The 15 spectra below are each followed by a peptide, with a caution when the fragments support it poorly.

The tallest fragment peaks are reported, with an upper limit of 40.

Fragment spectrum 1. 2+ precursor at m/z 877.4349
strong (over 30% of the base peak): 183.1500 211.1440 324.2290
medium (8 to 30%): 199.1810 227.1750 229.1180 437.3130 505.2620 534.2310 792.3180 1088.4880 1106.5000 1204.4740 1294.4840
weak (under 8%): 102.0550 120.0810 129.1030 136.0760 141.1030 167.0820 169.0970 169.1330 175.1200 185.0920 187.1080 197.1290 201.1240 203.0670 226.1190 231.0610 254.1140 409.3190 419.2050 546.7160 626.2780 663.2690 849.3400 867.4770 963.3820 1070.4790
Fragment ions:
- 505.26: y_5
- 1204.47: y_12
- 227.18: b_2
- 324.23: b_3
- 437.31: b_4
- 129.10: y_1-H2O
- 1106.50: y_12-H3PO4
- 199.18: a_2
- 409.32: a_4
Possible sequences:
1) IIPLLPSSSSSS(+79.97)PSSSK	low, 45%
2) IIPLLPSSSS(+79.97)SSPSSSK	very low, 10%
3) IIPLLPSSSSS(+79.97)SPSSSK	very low, 10%
4) IIPLLPS(+79.97)SSSSSPSSSK	very low, 10%
5) something unlisted	very low, 25%

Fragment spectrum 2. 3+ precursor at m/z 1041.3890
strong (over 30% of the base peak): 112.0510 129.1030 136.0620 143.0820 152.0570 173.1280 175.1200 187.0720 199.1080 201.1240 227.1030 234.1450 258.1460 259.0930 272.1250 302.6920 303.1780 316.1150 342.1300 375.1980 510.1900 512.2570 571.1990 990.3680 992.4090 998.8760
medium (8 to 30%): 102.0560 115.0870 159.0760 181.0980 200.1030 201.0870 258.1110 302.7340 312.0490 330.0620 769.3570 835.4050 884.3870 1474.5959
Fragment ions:
- 175.12: y_1
- 375.20: y_3
- 512.26: y_4
- 769.36: y_6
- 884.39: y_7
- 143.08: b_2
- 200.10: b_3
- 998.88: y_18-H3PO4++
- 115.09: a_2
- 258.11: internal-AGE
- 272.13: internal-DVG
- 316.12: internal-GEE
- 342.13: internal-PED
- 571.20: internal-PEDND
- 102.06: imm(E)
Possible sequences:
1) AAGEEAEDVGVPEDNDADDS(+79.97)GDDEQHAER	high, 90%

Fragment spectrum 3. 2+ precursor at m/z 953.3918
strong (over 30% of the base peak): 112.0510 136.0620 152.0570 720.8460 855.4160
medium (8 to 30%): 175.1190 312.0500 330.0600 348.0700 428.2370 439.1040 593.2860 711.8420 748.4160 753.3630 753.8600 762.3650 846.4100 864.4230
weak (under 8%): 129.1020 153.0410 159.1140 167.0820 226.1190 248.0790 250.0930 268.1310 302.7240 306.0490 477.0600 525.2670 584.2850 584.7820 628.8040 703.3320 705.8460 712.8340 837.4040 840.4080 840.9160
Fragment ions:
- 175.12: y_1
- 428.24: y_3-H2O
- 593.29: y_11-H3PO4++
- 628.80: y_12-H3PO4++
- 720.85: y_14-H3PO4++
- 525.27: b_6-H3PO4
Possible sequences:
1) S(+79.97)VTPSAPS(+79.97)SVTNGDRDR	very low, 25%
2) S(+79.97)VTPSAPSSVT(+79.97)NGDRDR	very low, 15%
3) S(+79.97)VTPSAPSS(+79.97)VTNGDRDR	very low, 15%
4) SVT(+79.97)PSAPS(+79.97)SVTNGDRDR	very low, 15%
5) something unlisted	very low, 30%

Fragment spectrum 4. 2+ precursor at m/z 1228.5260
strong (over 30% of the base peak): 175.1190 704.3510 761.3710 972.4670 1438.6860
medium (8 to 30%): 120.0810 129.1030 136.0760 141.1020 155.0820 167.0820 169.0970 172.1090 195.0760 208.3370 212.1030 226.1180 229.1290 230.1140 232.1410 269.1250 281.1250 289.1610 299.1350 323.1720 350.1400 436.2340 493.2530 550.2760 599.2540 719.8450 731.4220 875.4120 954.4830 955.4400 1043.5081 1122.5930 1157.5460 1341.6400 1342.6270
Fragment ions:
- 175.12: y_1
- 232.14: y_2
- 289.16: y_3
- 436.23: y_4
- 493.25: y_5
- 550.28: y_6
- 704.35: y_8
- 761.37: y_9
- 875.41: y_10
- 972.47: y_11
- 1043.51: y_12
- 1157.55: y_13
- 1341.64: y_15
- 1438.69: y_16
- 719.85: y_16++
- 955.44: y_11-NH3
- 599.25: b_8-H2O
- 141.10: internal-AP-CO
- 155.08: internal-GP
- 169.10: internal-AP
- 212.10: internal-PN
- 269.13: internal-PNG
- 281.13: internal-PSN-H2O
- 299.14: internal-PSN
- 120.08: imm(F)
Possible sequences:
1) GFGGPGGSSFS(+79.97)PPSNAPNGPGGGFGGR	low, 50%
2) GFGGPGGS(+79.97)SFSPPSNAPNGPGGGFGGR	very low, 30%
3) GFGGPGGSS(+79.97)FSPPSNAPNGPGGGFGGR	very low, 20%

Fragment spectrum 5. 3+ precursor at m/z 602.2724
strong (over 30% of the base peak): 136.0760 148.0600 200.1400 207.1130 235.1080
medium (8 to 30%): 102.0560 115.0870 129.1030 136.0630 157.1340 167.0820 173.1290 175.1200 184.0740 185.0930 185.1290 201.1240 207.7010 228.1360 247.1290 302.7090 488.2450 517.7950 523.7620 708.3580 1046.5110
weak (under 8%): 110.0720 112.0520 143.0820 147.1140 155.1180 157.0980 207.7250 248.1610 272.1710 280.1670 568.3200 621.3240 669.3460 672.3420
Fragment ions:
- 147.11: y_1
- 248.16: y_2
- 621.32: y_6
- 708.36: y_7
- 235.11: b_2
- 129.10: y_1-H2O
- 488.25: y_10-H3PO4++
- 1046.51: y_11-H3PO4
- 523.76: y_11-H3PO4++
- 672.34: y_14-H3PO4++
- 207.11: a_2
- 157.10: internal-PS-CO
- 157.13: internal-LA-CO
- 167.08: internal-PS-H2O
- 173.13: internal-SL-CO
- 185.09: internal-PS
- 185.13: internal-LA
- 201.12: internal-SL
- 102.06: imm(E)
- 136.08: imm(Y)
Possible sequences:
1) AYEPSLAS(+79.97)PTSGSQTTK	high, 95%

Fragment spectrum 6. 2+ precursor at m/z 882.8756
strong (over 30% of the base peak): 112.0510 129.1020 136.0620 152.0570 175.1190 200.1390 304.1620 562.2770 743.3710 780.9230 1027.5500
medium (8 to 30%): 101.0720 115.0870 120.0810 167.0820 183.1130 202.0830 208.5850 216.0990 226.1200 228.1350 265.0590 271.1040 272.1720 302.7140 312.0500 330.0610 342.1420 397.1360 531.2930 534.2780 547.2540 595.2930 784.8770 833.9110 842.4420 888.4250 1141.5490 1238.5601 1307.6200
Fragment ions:
- 175.12: y_1
- 304.16: y_2
- 547.25: y_4
- 743.37: y_6
- 842.44: y_7
- 1141.55: y_10
- 202.08: b_2
- 562.28: y_10-H2O++
- 1307.62: y_12-H3PO4
- 271.10: b_3-H2O
- 342.14: b_4-H2O
- 101.07: imm(Q)
Possible sequences:
1) SNSAPS(+79.97)PSDVPVQDER	low, 60%
2) SNS(+79.97)APSPSDVPVQDER	very low, 30%
3) SNSAPSPS(+79.97)DVPVQDER	very low, 5%

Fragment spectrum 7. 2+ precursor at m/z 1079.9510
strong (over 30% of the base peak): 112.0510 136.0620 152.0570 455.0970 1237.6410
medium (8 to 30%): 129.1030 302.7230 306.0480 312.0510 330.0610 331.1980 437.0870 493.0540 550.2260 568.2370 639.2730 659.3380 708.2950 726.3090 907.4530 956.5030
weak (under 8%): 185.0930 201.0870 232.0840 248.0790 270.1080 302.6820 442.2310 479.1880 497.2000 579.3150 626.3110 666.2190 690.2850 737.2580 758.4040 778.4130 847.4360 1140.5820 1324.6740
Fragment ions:
- 331.20: y_3
- 659.34: y_6
- 758.40: y_7
- 956.50: y_9
- 1140.58: y_11
- 1237.64: y_12
- 1324.67: y_13
- 201.09: b_2
- 129.10: y_1-H2O
- 442.23: y_4-H2O
- 270.11: b_3-H3PO4
- 666.22: b_7-H3PO4
- 579.32: internal-PPSPTV
- 626.31: internal-PTVAQE
Possible sequences:
1) AES(+79.97)SAS(+79.97)AASPPSPTVAQEPSK	low, 40%
2) AESS(+79.97)AS(+79.97)AASPPSPTVAQEPSK	very low, 30%
3) AES(+79.97)S(+79.97)ASAASPPSPTVAQEPSK	very low, 15%

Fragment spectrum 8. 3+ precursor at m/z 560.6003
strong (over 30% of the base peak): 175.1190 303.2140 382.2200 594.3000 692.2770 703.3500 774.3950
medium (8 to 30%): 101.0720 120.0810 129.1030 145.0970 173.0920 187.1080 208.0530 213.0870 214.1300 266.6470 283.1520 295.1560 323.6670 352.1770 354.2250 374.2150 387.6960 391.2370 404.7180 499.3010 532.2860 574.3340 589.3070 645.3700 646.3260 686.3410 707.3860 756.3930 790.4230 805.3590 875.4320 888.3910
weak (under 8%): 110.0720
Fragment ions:
- 175.12: y_1
- 303.21: y_2
- 532.29: y_5
- 266.65: y_5++
- 589.31: y_6
- 295.16: y_6++
- 646.33: y_7
- 323.67: y_7++
- 703.35: y_8
- 352.18: y_8++
- 387.70: y_9++
- 875.43: y_10
- 214.13: b_2
- 692.28: b_6
- 805.36: b_7
- 283.15: b_3-H3PO4
- 382.22: b_4-H3PO4
- 594.30: b_6-H3PO4
- 707.39: b_7-H3PO4
- 888.39: b_8-H2O
- 404.72: b_8-H3PO4++
- 145.10: internal-TA-CO
- 173.09: internal-TA
- 213.09: internal-PD
Possible sequences:
1) RGS(+79.97)VPDLTAGGGGGDKR	very high, 99%

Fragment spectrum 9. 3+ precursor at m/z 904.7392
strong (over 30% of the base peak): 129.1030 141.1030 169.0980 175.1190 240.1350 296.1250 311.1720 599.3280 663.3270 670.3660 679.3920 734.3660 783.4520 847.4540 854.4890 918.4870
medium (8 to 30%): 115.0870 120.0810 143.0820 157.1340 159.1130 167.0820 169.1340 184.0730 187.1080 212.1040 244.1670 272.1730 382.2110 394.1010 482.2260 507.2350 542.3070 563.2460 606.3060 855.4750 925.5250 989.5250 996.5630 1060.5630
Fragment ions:
- 175.12: y_1
- 507.24: y_4
- 606.31: y_5
- 663.33: y_6
- 734.37: y_7
- 847.45: y_8
- 918.49: y_9
- 989.53: y_10
- 1060.56: y_11
- 542.31: y_5-CH4SO
- 599.33: y_6-CH4SO
- 670.37: y_7-CH4SO
- 783.45: y_8-CH4SO
- 854.49: y_9-CH4SO
- 925.53: y_10-CH4SO
- 996.56: y_11-CH4SO
- 169.10: b_2-H3PO4
- 482.23: b_5-H3PO4
- 240.14: internal-PAA
- 311.17: internal-PAAA
- 382.21: internal-PAAAA
Possible sequences:
1) S(+79.97)VPSEPST(+79.97)PVAASNPAAAAIAGVM(+15.99)ANR	very low, 15%
2) SVPSEPST(+79.97)PVAAS(+79.97)NPAAAAIAGVM(+15.99)ANR	very low, 15%
3) S(+79.97)VPSEPSTPVAAS(+79.97)NPAAAAIAGVM(+15.99)ANR	very low, 10%
4) S(+79.97)VPSEPS(+79.97)TPVAASNPAAAAIAGVM(+15.99)ANR	very low, 10%
5) something unlisted	low, 50%

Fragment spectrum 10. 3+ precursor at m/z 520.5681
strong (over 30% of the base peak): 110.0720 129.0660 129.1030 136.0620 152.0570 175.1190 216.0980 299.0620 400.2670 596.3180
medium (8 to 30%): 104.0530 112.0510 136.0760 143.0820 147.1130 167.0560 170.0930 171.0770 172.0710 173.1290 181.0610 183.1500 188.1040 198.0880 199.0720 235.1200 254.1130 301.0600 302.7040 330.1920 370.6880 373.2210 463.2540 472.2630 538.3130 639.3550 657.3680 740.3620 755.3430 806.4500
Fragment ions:
- 175.12: y_1
- 400.27: y_3
- 755.34: y_6
- 216.10: b_2
- 657.37: y_6-H3PO4
- 198.09: b_2-H2O
- 199.07: b_2-NH3
- 188.10: a_2
- 104.05: imm(M)
Possible sequences:
1) TNMSTNGVTSS(+79.97)PKR	moderate, 65%
2) TNMSTNGVTS(+79.97)SPKR	very low, 10%
3) TNMSTNGVT(+79.97)SSPKR	very low, 10%

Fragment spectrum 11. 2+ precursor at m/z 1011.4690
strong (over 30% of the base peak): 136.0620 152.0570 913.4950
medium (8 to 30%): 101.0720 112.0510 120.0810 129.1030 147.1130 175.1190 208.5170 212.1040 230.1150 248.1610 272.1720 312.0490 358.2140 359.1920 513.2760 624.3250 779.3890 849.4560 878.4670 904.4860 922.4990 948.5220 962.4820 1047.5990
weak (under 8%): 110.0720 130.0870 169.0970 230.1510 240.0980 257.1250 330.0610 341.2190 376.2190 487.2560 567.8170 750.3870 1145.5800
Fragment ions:
- 147.11: y_1
- 248.16: y_2
- 376.22: y_3
- 779.39: y_7
- 878.47: y_8
- 129.10: y_1-H2O
- 130.09: y_1-NH3
- 230.15: y_2-H2O
- 359.19: y_3-NH3
- 487.26: y_4-NH3
- 513.28: b_5-H3PO4
- 1145.58: b_11-H3PO4
- 962.48: parent-H3PO4++
- 101.07: imm(Q)
Possible sequences:
1) STVS(+79.97)RPAS(+79.97)VVVSSTQQTK	low, 40%
2) S(+79.97)TVSRPAS(+79.97)VVVSSTQQTK	very low, 20%
3) ST(+79.97)VSRPAS(+79.97)VVVSSTQQTK	very low, 20%
4) something unlisted	very low, 20%

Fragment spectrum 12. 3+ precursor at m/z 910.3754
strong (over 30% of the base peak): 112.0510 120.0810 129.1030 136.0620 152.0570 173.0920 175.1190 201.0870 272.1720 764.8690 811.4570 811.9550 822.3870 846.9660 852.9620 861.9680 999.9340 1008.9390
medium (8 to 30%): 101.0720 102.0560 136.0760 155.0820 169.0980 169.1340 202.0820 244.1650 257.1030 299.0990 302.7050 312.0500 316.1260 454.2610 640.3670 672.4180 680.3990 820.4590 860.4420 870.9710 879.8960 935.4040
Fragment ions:
- 175.12: y_1
- 672.42: y_5
- 201.09: b_2
- 764.87: y_13-H3PO4++
- 822.39: y_14-H3PO4++
- 879.90: y_15-H3PO4++
- 1008.94: y_17-H3PO4++
- 173.09: a_2
- 316.13: internal-SNN
- 102.06: imm(E)
Possible sequences:
1) AESNNVEEDDAS(+79.97)LEEDDDVELRR	high, 90%

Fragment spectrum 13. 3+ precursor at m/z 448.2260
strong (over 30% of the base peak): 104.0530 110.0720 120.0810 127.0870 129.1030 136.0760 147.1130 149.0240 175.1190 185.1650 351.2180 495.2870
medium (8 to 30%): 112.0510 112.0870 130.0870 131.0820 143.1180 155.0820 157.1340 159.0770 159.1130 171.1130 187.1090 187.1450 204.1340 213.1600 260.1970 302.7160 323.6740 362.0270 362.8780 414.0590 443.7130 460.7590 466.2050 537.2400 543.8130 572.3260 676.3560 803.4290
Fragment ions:
- 175.12: y_1
- 159.08: b_2
- 495.29: y_8-H3PO4++
- 543.81: y_9-H3PO4++
- 572.33: y_10-H3PO4++
- 131.08: a_2
- 110.07: imm(H)
- 112.09: imm(R-NH3)
Possible sequences:
1) TGPPS(+79.97)RHELLR	high, 90%

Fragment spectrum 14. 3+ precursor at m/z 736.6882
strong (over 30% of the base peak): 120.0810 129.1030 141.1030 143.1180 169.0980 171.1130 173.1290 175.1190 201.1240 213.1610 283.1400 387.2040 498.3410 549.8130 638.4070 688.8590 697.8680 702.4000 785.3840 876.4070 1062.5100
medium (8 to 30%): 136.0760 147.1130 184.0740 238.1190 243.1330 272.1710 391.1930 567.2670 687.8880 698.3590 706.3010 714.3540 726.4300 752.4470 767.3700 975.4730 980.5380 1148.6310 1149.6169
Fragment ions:
- 175.12: y_1
- 498.34: y_4
- 702.40: y_6
- 201.12: b_2
- 567.27: b_6-H3PO4
- 714.35: b_7-H3PO4
- 785.38: b_8-H3PO4
- 173.13: a_2
- 283.14: internal-PAN
- 387.20: internal-PAFA
- 120.08: imm(F)
Possible sequences:
1) SIES(+79.97)PAFAIPANNNGM(+15.99)PLIR	high, 90%

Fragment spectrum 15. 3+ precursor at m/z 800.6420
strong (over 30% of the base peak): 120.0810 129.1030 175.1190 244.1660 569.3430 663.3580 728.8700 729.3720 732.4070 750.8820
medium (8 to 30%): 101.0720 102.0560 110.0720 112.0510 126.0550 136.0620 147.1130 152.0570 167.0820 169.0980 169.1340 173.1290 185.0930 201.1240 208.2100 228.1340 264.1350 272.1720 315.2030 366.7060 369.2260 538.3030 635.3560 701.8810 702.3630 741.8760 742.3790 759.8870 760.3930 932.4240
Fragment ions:
- 147.11: y_1
- 244.17: y_2
- 129.10: y_1-H2O
- 538.30: y_5-H3PO4
- 635.36: y_6-H3PO4
- 732.41: y_7-H3PO4
- 366.71: y_7-H3PO4++
- 264.14: a_3
- 101.07: imm(Q)
- 120.08: imm(F)
Possible sequences:
1) SGFGDDGFGSGSQFGS(+79.97)PPPS(+79.97)QPK	low, 55%
2) something unlisted	low, 45%

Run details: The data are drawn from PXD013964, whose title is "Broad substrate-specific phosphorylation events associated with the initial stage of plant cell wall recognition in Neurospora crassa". The material is from Neurospora crassa. The digestion used trypsin. Note that the instrument was Q Exactive.